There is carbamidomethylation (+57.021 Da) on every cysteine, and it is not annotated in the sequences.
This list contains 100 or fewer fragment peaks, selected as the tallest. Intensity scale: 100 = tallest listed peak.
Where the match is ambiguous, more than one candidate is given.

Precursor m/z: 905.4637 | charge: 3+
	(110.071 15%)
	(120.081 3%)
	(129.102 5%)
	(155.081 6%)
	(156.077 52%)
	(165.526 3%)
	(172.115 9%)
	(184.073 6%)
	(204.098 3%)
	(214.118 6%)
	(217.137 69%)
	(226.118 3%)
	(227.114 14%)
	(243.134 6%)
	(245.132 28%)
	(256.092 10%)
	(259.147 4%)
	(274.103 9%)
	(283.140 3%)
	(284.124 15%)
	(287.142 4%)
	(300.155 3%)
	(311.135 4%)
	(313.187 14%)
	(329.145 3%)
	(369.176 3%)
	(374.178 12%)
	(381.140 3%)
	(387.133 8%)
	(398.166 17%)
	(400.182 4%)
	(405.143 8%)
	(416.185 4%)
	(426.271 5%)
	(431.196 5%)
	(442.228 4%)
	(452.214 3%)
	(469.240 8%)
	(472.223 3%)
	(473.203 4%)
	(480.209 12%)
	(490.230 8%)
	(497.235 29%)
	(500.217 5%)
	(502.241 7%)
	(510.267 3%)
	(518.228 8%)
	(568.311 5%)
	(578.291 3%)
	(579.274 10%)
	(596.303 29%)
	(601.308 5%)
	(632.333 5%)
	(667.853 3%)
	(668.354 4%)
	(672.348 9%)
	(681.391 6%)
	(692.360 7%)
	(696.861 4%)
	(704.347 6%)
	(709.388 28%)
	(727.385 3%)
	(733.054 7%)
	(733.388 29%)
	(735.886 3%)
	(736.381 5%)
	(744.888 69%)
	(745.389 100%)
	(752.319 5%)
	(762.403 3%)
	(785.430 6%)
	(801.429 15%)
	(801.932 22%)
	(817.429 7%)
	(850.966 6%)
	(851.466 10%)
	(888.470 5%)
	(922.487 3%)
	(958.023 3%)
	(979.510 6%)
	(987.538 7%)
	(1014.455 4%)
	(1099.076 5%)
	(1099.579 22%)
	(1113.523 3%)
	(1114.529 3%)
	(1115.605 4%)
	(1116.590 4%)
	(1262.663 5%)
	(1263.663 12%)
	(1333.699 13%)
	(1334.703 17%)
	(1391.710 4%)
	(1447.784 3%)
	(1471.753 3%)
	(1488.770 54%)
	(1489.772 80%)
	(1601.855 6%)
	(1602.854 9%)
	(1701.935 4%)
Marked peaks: y1 +H = 156.077, y2 +A = 227.114, y4 +QF = 502.241, y5 +V = 601.308, y6 +A = 672.348, y7 +L = 785.430, y8 +H = 922.487, y9 +G = 979.510, y13 = 1263.663, y13^2 = 632.333, y14 +A = 1334.703, y14^2 = 667.853, y15 +G = 1391.710, y16 +P = 1488.770, y16^2 = 744.888, y17 +I = 1601.855, y17^2 = 801.429, y18^2 +V = 850.966, y23^2 = 1099.076, b2 +MI = 245.132, b3 +E = 374.178, b4 +G = 431.196, b5 +S = 518.228, b10 = 1014.455, b11 +V = 1113.523, y16-17 = 1471.753, y16-17^2 = 736.381, b5-18 = 500.217, a2 = 217.137, a5 = 490.230, internal PGA = 226.118, internal EGS-18 = 256.092, internal EGS = 274.103, internal PGAG = 283.140, internal PGE = 284.124, internal IEG = 300.155, internal NVV = 313.187, internal PGEN = 398.166, internal GENV = 400.182, internal NVVI = 426.271, internal ENVV = 442.228, internal PGENV = 497.235, internal PGENVV = 596.303, imm H = 110.071, imm F = 120.081, y14^2 13C = 668.354, y16^2 13C = 745.389, y17^2 13C = 801.932, y18^2 13C = 851.466, b11 13C = 1114.529, y16 13C = 1489.772, y17 13C = 1602.854
Top hit: MIEGSPGENVVIPGAGGGLGHLAVQFAH
Certainty: 0.99
Mods: none | Chemical formula: C120H188N34O36S | Calculated mass: 2713.3646 Da | Backbone bonds with an ion: 18 of 27 | Neutral mass: 2713.369 Da | Termini: one end was not made by the enzyme | Order not fixed by the main ion series: M1-I2, P6-V10, G16-L19, Q25-F26

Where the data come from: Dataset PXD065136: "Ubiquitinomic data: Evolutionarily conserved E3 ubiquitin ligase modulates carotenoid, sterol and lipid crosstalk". In terms of species, the sample is from Phaffia rhodozyma. Digestion protease: trypsin. For these measurements the instrument was Q Exactive HF-X and fragmentation was done by HCD.